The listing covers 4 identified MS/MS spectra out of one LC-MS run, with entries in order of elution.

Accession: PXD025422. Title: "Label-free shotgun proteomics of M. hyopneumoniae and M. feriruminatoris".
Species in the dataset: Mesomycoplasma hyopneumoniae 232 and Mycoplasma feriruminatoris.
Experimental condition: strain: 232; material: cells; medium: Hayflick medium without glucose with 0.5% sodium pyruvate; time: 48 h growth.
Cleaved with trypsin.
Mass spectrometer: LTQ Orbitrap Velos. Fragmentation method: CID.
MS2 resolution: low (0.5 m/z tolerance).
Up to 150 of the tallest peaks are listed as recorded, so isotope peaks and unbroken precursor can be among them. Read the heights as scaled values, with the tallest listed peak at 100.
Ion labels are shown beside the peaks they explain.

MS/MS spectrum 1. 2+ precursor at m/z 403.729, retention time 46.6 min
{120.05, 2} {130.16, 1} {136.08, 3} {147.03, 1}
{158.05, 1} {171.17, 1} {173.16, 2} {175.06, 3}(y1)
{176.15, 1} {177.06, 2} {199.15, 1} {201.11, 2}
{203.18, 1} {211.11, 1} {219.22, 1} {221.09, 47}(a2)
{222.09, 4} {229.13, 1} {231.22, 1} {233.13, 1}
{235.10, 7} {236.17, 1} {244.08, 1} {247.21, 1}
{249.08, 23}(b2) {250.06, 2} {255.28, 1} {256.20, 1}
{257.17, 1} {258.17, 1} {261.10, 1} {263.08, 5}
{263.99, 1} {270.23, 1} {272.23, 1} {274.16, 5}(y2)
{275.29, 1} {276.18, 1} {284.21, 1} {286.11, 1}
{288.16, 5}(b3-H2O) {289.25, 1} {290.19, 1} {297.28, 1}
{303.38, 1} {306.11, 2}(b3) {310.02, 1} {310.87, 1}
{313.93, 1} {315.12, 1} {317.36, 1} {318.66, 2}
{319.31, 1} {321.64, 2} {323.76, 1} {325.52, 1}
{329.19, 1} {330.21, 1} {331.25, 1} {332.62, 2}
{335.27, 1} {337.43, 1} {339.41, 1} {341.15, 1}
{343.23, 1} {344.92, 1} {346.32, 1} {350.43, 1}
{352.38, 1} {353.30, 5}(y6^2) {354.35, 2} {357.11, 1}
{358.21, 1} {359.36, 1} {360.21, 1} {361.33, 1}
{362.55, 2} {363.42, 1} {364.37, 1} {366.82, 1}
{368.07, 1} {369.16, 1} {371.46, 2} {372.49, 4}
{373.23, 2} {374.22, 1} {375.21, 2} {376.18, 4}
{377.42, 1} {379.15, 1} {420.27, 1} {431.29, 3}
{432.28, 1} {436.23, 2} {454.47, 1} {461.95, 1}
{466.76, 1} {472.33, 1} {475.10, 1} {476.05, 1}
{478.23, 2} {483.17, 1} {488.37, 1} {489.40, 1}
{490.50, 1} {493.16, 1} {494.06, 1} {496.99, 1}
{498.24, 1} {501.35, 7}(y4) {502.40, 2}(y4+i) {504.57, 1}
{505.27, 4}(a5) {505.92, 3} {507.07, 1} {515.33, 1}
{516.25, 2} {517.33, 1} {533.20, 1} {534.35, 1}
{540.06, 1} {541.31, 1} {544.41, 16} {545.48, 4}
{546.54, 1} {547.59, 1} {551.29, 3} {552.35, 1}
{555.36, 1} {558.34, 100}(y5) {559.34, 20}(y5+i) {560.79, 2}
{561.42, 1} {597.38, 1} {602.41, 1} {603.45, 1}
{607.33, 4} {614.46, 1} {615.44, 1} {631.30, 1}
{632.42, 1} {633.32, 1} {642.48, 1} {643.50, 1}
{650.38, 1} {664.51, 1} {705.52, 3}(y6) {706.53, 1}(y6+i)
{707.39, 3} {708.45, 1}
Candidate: TFGNIVR (highly likely)
Explained intensity: 57%
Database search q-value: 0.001

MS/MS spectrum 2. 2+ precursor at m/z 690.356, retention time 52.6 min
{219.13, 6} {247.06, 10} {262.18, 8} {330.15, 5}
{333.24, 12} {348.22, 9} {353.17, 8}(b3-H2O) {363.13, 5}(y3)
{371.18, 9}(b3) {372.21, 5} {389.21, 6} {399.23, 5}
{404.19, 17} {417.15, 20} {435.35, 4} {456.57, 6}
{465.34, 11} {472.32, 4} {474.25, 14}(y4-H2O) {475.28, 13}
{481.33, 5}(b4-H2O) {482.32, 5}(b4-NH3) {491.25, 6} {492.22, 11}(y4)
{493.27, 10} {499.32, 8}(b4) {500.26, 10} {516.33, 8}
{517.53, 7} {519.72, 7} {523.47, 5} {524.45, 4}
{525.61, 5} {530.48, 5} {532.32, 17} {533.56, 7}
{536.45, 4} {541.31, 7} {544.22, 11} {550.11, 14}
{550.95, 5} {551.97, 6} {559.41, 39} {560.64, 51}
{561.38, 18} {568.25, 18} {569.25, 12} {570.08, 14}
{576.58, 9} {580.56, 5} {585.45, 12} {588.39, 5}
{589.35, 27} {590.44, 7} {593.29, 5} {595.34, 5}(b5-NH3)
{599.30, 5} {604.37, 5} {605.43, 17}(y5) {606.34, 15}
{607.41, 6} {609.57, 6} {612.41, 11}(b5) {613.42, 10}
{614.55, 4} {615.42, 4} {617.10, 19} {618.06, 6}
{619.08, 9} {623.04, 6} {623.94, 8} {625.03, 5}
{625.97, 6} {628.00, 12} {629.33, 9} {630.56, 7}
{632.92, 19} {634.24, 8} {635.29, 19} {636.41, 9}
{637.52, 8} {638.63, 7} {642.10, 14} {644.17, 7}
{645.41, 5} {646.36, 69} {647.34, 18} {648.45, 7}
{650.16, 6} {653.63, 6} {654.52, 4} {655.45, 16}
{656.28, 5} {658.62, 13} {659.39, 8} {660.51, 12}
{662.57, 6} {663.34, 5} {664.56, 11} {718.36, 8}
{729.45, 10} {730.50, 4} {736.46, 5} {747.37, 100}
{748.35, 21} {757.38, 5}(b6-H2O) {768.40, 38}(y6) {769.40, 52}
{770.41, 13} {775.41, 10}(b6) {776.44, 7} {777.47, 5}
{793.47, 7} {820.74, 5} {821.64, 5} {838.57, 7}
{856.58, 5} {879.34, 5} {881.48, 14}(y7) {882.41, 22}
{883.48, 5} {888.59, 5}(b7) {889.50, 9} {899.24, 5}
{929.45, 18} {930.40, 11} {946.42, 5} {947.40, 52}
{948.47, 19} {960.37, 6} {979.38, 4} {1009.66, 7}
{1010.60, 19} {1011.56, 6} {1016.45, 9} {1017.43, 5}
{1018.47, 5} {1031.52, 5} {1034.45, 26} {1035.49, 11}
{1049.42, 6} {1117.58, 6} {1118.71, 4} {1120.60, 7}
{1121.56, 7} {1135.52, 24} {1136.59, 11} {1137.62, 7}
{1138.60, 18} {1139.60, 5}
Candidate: IEQQIYLEESK (highly likely)
Explained intensity: 10%
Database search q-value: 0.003

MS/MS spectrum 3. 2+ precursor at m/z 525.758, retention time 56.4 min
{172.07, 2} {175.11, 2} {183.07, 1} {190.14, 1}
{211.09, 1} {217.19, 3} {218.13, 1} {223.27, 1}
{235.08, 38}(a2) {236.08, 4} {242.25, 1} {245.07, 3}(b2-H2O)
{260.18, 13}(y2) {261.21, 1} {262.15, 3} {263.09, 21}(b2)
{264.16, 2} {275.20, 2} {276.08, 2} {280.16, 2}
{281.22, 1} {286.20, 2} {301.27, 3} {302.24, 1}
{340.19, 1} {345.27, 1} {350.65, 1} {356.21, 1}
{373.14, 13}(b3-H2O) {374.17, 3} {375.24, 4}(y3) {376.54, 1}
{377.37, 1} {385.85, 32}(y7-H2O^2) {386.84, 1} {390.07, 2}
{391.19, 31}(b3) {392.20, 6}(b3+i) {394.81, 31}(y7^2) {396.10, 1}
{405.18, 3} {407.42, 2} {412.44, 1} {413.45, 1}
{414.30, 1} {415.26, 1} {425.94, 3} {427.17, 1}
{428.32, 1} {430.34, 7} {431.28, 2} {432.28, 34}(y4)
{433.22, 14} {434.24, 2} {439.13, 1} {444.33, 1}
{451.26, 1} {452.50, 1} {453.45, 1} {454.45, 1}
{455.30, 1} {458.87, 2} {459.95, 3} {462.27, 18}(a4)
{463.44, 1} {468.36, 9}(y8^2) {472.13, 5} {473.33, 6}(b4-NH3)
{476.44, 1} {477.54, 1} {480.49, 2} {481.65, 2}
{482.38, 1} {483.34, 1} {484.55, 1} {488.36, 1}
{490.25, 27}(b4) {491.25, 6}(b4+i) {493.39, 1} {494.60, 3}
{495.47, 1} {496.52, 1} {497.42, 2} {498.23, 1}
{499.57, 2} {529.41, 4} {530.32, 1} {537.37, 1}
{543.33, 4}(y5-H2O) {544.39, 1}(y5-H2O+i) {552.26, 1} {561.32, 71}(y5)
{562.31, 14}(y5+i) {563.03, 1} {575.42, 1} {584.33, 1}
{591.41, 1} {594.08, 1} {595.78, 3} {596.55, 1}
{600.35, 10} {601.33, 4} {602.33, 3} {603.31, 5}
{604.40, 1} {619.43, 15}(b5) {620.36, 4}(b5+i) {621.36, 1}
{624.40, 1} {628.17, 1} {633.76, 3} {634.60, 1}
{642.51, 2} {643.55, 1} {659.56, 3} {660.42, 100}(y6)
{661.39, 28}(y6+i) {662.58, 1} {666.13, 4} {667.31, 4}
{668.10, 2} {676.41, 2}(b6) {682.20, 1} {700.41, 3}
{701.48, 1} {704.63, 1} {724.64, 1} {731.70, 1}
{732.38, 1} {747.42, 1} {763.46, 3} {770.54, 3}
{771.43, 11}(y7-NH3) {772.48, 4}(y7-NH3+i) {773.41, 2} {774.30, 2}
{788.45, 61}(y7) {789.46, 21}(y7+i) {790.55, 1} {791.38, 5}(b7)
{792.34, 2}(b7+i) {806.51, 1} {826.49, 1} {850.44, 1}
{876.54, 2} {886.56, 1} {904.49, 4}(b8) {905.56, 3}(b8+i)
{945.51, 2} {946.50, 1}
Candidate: DFQVEGDLK (almost certain)
Explained intensity: 74%
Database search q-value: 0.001

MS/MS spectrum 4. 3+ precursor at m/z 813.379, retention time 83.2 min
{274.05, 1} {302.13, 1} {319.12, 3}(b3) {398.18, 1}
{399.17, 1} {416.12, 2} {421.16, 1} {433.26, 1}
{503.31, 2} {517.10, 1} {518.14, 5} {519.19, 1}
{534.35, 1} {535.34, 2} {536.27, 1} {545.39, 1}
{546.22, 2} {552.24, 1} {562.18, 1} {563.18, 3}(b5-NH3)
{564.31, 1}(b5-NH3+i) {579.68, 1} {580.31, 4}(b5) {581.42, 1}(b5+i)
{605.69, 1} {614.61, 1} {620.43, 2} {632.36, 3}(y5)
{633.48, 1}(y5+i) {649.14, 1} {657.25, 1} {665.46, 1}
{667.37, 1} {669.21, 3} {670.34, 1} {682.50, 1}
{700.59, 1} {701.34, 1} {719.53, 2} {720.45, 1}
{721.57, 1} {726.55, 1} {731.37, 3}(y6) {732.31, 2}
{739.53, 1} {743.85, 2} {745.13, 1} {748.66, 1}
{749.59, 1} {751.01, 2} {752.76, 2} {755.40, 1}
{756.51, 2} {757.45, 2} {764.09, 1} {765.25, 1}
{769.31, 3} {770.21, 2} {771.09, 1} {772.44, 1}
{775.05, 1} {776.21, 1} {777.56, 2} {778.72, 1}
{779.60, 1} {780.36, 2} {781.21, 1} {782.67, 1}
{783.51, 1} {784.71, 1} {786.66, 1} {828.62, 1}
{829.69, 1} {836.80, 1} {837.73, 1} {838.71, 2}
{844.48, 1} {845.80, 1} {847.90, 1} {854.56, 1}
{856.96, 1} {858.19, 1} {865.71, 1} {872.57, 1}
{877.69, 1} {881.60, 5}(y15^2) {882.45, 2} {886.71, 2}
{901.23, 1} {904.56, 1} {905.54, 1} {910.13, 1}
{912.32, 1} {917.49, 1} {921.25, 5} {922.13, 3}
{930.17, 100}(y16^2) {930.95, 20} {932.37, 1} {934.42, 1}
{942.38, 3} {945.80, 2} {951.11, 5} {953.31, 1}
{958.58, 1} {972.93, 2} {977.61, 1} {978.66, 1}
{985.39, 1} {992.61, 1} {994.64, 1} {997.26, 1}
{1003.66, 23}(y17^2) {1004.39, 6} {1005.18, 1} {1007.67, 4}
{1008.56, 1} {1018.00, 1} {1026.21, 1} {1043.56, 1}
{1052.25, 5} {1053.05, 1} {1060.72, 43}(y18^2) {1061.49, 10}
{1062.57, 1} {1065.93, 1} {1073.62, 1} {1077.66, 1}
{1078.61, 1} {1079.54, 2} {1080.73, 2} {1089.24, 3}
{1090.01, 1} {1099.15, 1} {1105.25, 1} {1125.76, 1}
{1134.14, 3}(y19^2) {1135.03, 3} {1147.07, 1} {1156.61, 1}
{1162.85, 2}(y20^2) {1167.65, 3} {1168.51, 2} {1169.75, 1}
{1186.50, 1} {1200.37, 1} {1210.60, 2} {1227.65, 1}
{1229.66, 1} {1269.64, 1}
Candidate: NGFNFPSSTFEHDNLVEINEK (almost certain)
Explained intensity: 47%
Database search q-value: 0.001